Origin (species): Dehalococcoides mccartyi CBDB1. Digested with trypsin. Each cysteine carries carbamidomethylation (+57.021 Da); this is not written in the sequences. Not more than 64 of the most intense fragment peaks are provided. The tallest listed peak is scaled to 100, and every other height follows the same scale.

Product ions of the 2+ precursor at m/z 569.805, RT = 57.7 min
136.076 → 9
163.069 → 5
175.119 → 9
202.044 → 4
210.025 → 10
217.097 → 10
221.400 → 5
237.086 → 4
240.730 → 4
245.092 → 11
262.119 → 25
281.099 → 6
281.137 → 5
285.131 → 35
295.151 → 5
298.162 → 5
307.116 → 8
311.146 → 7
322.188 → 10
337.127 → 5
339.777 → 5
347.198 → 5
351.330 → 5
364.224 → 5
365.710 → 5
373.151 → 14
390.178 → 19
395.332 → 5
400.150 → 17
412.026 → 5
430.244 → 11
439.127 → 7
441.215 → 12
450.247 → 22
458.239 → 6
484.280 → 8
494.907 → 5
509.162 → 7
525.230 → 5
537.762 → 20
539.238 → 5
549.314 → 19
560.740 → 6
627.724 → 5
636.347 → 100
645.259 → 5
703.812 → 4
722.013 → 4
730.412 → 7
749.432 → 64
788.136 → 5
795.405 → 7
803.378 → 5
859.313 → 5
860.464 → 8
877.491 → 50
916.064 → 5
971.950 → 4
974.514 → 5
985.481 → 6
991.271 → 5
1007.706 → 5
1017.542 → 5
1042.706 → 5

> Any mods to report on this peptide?
No, nothing to report.

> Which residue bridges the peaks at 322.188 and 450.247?
A gap of 128.059 fits glutamine (Q), residue mass 128.059.

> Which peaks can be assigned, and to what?
175.12 = y1; 322.19 = y2; 450.25 = y3; 549.31 = y4; 636.35 = y5; 749.43 = y6; 877.49 = y7; 262.12 = b2; 390.18 = b3; 860.46 = y7-NH3; 430.24 = y7-H2O²⁺; 974.51 = y8-NH3; 245.09 = b2-NH3; 373.15 = b3-NH3

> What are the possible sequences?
{"FNQLSVQFR": "99%"}

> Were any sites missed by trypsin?
No site was missed.

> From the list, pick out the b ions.
b2 and b3.